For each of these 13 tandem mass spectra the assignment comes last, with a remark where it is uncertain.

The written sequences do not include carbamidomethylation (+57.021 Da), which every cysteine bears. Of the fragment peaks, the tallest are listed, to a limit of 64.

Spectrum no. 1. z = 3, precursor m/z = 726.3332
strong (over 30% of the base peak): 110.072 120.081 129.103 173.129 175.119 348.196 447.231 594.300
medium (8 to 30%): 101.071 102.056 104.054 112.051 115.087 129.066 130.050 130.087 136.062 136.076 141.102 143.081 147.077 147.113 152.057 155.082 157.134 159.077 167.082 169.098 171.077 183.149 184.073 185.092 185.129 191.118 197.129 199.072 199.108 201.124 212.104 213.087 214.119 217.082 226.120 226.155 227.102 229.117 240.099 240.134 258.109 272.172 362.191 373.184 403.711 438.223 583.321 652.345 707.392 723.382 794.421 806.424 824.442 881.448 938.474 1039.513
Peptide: RDTPLS[+79.9663]ATSETGSSLFSNAR
Conf.: probable, 95%
Precursor error: -0.9 ppm
Ion assignments: 175.119 = y1+; 447.231 = y4+; 594.300 = y5+; 794.421 = y7+; 881.448 = y8+; 938.474 = y9+; 1039.513 = y10+; 373.184 = b3+; 583.321 = b5+; 652.345 = b6-H3PO4+; 723.382 = b7-H3PO4+; 362.191 = b7-H3PO4++; 102.056 = E immonium; 120.081 = F immonium

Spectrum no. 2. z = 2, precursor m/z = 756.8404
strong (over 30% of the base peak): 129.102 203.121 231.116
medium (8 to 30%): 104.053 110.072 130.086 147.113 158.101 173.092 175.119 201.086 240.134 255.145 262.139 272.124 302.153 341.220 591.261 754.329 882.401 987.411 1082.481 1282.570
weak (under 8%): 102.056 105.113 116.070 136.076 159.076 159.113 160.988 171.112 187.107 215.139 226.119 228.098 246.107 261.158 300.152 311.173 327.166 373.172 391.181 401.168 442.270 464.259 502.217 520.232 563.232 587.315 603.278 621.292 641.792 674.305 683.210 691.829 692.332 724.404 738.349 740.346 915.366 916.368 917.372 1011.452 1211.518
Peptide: MVAEAEKYAEEDK
Conf.: probable, 90%
Precursor error: -10.0 ppm
Ion assignments: 147.113 = y1+; 262.139 = y2+; 391.181 = y3+; 520.232 = y4+; 591.261 = y5+; 754.329 = y6+; 1011.452 = y8+; 1082.481 = y9+; 1282.570 = y11+; 641.792 = y11++; 231.116 = b2+; 302.153 = b3+; 129.102 = y1-H2O+; 130.086 = y1-NH3+; 373.172 = y3-H2O+; 502.217 = y4-H2O+; 203.121 = a2+; 171.112 = internal-VA; 173.092 = internal-AE-CO; 201.086 = internal-AE; 272.124 = internal-AEA; 300.152 = internal-VAE; 401.168 = internal-AEAE; 102.056 = E immonium; 104.053 = M immonium; 136.076 = Y immonium

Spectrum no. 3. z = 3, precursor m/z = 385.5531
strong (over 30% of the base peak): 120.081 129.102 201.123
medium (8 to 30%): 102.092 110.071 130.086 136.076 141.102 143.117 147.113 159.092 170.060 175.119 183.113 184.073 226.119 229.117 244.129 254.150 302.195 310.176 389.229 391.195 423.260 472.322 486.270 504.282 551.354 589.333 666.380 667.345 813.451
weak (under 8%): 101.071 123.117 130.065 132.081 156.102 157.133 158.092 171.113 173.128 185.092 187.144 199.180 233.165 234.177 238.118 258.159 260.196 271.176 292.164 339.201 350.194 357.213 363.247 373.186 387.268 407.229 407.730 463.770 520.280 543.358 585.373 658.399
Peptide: LDLFDKLYK
Conf.: confident, 99%
Precursor error: -0.7 ppm
Ion assignments: 147.113 = y1+; 310.176 = y2+; 423.260 = y3+; 551.354 = y4+; 666.380 = y5+; 813.451 = y6+; 407.229 = y6++; 463.770 = y7++; 229.117 = b2+; 129.102 = y1-H2O+; 130.086 = y1-NH3+; 292.164 = y2-H2O+; 201.123 = a2+; 244.129 = internal-DK; 357.213 = internal-DKL; 391.195 = internal-FDK; 504.282 = internal-LFDK; 520.280 = internal-DKLY; 120.081 = F immonium; 136.076 = Y immonium

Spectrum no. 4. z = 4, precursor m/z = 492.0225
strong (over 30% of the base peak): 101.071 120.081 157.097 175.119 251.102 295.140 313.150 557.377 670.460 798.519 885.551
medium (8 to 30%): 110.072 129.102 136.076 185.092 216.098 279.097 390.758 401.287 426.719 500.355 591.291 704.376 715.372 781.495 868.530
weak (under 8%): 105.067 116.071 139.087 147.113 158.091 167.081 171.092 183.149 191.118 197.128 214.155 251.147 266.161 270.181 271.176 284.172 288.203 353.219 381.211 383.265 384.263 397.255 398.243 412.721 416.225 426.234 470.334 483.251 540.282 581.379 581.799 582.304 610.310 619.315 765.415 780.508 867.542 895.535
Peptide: RATSIADHLNTGFALIHK
Conf.: probable, 90%
Precursor error: +0.9 ppm
Ion assignments: 147.113 = y1+; 284.172 = y2+; 397.255 = y3+; 581.379 = y5+; 416.225 = b4+; 715.372 = b7+; 426.719 = b8++; 540.282 = b10++; 619.315 = b12++; 129.102 = y1-H2O+; 266.161 = y2-H2O+; 581.799 = b11-H2O++; 610.310 = b12-H2O++; 110.072 = H immonium; 120.081 = F immonium

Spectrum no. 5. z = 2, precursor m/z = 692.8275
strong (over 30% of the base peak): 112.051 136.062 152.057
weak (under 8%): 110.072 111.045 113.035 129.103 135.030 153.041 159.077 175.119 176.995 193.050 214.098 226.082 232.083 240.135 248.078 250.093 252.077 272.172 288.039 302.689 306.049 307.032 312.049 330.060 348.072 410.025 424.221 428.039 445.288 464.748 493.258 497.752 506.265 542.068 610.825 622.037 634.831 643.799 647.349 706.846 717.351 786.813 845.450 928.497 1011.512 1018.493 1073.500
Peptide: ASVTT[+79.9663]PTSDAARK
Conf.: probable, 85%
Runners-up: ASVT[+79.9663]TPTSDAARK (unlikely, 5%)
The fragments leave the site open.
Precursor error: +0.7 ppm
Ion assignments (top candidate): 445.288 = y4+; 647.349 = y6+; 845.450 = y8+; 159.077 = b2+; 129.103 = y1-H2O+; 928.497 = y9-H3PO4+; 464.748 = y9-H3PO4++; 240.135 = b3-H2O+

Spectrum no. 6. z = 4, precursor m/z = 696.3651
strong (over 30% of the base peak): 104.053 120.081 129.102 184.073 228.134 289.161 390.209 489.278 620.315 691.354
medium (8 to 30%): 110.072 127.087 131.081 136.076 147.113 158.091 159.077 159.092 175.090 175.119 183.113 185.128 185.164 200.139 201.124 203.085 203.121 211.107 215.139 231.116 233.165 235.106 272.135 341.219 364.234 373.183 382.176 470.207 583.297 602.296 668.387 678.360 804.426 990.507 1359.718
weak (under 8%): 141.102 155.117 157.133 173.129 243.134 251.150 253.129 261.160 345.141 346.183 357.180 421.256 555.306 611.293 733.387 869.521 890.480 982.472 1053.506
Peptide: INLETGKIEDFVKFDTGAIAMVTGGR
Conf.: probable, 90%
Precursor error: -2.1 ppm
Ion assignments: 175.119 = y1+; 289.161 = y3+; 390.209 = y4+; 489.278 = y5+; 620.315 = y6+; 691.354 = y7+; 346.183 = y7++; 804.426 = y8+; 228.134 = b2+; 341.219 = b3+; 869.521 = b8+; 1359.718 = b12+; 158.091 = y1-NH3+; 272.135 = y3-NH3+; 373.183 = y4-NH3+; 211.107 = b2-NH3+; 611.293 = b6-NH3+; 200.139 = a2+; 131.081 = internal-TG-CO; 157.133 = internal-AI-CO; 159.077 = internal-TG; 173.129 = internal-VT-CO; 175.090 = internal-AM-CO; 183.113 = internal-VT-H2O; 185.128 = internal-AI; 201.124 = internal-VT; 203.085 = internal-AM; 203.121 = internal-MV-CO; 215.139 = internal-LE-CO; 231.116 = internal-MV; 243.134 = internal-LE; 345.141 = internal-DTGA; 104.053 = M immonium; 120.081 = F immonium

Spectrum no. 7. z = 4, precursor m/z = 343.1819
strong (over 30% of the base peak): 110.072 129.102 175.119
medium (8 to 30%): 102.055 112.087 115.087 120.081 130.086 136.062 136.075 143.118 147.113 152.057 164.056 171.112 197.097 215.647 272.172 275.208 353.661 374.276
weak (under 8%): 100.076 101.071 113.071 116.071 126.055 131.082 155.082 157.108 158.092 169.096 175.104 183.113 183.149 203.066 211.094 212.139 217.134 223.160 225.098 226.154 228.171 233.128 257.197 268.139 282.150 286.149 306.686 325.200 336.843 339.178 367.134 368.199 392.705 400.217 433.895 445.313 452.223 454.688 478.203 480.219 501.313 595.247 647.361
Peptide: KGDHGLDSDAVKK
Conf.: probable, 90%
Precursor error: -0.9 ppm
Ion assignments: 147.113 = y1+; 275.208 = y2+; 374.276 = y3+; 445.313 = y4+; 223.160 = y4++; 129.102 = y1-H2O+; 130.086 = y1-NH3+; 257.197 = y2-H2O+; 169.096 = b2-NH3+; 211.094 = b4-NH3++; 478.203 = b5-NH3+; 353.661 = b7-NH3++; 454.688 = b9-NH3++; 367.134 = internal-GDHG; 110.072 = H immonium

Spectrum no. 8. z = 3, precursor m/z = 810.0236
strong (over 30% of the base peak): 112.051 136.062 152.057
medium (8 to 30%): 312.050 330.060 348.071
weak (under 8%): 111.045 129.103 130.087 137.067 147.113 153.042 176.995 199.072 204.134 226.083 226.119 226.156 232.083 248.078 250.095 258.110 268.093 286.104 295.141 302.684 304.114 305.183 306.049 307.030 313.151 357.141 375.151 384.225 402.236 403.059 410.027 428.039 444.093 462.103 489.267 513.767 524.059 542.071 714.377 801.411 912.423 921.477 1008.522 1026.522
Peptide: [+42.0106]-SSSAQSPRS[+79.9663]PKS[+79.9663]PQSPQSPTGK
Conf.: possible, 45%
Runners-up: [+42.0106]-SSSAQS[+79.9663]PRSPKS[+79.9663]PQSPQSPTGK (possible, 40%)
The fragments leave the site open.
Ion assignments (top candidate): 147.113 = y1+; 204.134 = y2+; 305.183 = y3+; 402.236 = y4+; 489.267 = y5+; 714.377 = y7+; 801.411 = y8+; 1026.522 = y10+; 513.767 = y10++; 304.114 = b3+; 375.151 = b4+; 129.103 = y1-H2O+; 130.087 = y1-NH3+; 384.225 = y4-H2O+; 199.072 = b2-H2O+; 286.104 = b3-H2O+; 357.141 = b4-H2O+; 912.423 = b9-H3PO4+

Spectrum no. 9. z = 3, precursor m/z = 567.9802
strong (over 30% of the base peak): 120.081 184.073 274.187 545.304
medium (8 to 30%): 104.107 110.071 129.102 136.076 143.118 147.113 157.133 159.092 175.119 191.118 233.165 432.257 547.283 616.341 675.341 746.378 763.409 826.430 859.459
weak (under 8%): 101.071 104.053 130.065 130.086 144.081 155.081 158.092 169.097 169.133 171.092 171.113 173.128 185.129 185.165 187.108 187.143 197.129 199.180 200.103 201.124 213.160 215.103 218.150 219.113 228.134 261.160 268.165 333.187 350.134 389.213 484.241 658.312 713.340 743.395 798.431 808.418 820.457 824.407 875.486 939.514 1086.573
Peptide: LPGISETAGIFAGVDVR
Conf.: confident, 99%
Precursor error: +5.3 ppm
Ion assignments: 175.119 = y1+; 274.187 = y2+; 389.213 = y3+; 545.304 = y5+; 616.341 = y6+; 763.409 = y7+; 268.165 = b3+; 826.430 = b9+; 939.514 = b10+; 1086.573 = b11+; 158.092 = y1-NH3+; 746.378 = y7-NH3+; 859.459 = y8-NH3+; 808.418 = b9-H2O+; 798.431 = a9+; 143.118 = internal-GI-CO; 155.081 = internal-PG; 171.113 = internal-GI; 173.128 = internal-IS-CO; 187.108 = internal-VD-CO; 191.118 = internal-FA-CO; 201.124 = internal-IS; 215.103 = internal-VD; 219.113 = internal-FA; 228.134 = internal-AGV; 233.165 = internal-IF-CO; 261.160 = internal-IF; 484.241 = internal-PGISE; 120.081 = F immonium

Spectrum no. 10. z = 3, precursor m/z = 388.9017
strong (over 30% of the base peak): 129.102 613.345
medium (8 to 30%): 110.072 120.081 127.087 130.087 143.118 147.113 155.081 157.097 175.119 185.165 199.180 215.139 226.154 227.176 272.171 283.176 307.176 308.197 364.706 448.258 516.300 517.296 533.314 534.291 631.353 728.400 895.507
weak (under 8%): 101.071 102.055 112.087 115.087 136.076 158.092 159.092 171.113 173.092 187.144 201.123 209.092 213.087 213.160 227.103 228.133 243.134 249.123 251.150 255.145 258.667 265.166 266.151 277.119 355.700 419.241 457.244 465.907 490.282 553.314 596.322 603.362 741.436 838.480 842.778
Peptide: VGLGPKPPFPR
Conf.: confident, 99%
Precursor error: +1.5 ppm
Ion assignments: 175.119 = y1+; 272.171 = y2+; 419.241 = y3+; 516.300 = y4+; 613.345 = y5+; 307.176 = y5++; 741.436 = y6+; 838.480 = y7+; 895.507 = y8+; 448.258 = y8++; 533.314 = y10++; 157.097 = b2+; 158.092 = y1-NH3+; 255.145 = y2-NH3+; 596.322 = y5-NH3+; 129.102 = a2+; 127.087 = internal-GP-CO; 143.118 = internal-GL-CO; 155.081 = internal-GP; 171.113 = internal-GL; 226.154 = internal-PK; 228.133 = internal-GLG; 283.176 = internal-GPK; 112.087 = R-NH3 immonium; 120.081 = F immonium

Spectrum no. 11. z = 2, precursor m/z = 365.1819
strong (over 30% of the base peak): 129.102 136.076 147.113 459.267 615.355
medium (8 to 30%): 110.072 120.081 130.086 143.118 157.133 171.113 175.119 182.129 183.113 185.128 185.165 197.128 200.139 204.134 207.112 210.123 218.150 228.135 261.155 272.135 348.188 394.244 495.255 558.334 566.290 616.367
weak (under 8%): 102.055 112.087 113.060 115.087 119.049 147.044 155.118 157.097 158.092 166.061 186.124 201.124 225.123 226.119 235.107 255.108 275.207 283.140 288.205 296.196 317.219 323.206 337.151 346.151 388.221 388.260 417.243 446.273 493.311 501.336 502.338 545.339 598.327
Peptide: YAFSGGK
Conf.: confident, 99%
Precursor error: -0.1 ppm
Ion assignments: 147.113 = y1+; 204.134 = y2+; 261.155 = y3+; 348.188 = y4+; 495.255 = y5+; 566.290 = y6+; 235.107 = b2+; 129.102 = y1-H2O+; 130.086 = y1-NH3+; 186.124 = y2-H2O+; 207.112 = a2+; 120.081 = F immonium; 136.076 = Y immonium

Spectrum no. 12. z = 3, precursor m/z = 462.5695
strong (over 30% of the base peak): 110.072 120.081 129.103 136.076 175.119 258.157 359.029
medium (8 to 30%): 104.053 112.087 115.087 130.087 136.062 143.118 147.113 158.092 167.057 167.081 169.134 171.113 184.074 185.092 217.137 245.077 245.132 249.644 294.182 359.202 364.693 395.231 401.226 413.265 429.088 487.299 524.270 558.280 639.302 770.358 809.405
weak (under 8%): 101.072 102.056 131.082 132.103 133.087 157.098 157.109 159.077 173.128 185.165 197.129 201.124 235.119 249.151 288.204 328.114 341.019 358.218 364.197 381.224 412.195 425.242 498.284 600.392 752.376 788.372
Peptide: ARSDLY[+79.9663]LAQLR
Conf.: likely, 75%
Runners-up: ARS[+79.9663]DLYLAQLR (unlikely, 15%)
The fragments leave the site open.
Ion assignments (top candidate): 175.119 = y1+; 288.204 = y2+; 487.299 = y4+; 600.392 = y5+; 158.092 = b3++; 157.109 = y1-H2O+; 412.195 = b4-H2O+; 101.072 = Q immonium; 112.087 = R-NH3 immonium; 136.076 = Y immonium

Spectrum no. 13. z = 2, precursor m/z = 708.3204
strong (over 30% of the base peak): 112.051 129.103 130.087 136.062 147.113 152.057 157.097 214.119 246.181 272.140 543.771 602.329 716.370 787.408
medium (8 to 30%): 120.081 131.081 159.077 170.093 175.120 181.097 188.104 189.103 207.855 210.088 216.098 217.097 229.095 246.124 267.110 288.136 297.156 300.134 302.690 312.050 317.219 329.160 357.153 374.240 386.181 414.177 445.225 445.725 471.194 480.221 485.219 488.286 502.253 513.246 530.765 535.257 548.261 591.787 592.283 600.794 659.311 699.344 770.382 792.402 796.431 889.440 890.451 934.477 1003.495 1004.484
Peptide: VGGTS[+79.9663]FANNNGAVK
Conf.: probable, 95%
Precursor error: +1.4 ppm
Ion assignments: 147.113 = y1+; 246.181 = y2+; 317.219 = y3+; 374.240 = y4+; 488.286 = y5+; 602.329 = y6+; 716.370 = y7+; 787.408 = y8+; 934.477 = y9+; 157.097 = b2+; 214.119 = b3+; 130.087 = y1-NH3+; 699.344 = y7-NH3+; 770.382 = y8-NH3+; 1003.495 = y10-H3PO4+; 502.253 = y10-H3PO4++; 297.156 = b4-H2O+; 129.103 = a2+; 131.081 = internal-GT-CO; 159.077 = internal-GT; 216.098 = internal-GGT; 229.095 = internal-NN; 357.153 = internal-NNGA; 414.177 = internal-ANNN; 120.081 = F immonium

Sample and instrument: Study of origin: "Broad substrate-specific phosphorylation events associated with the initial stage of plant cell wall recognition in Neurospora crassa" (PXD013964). Sample from Neurospora crassa. Digestion enzyme: trypsin. Spectrometer: Q Exactive.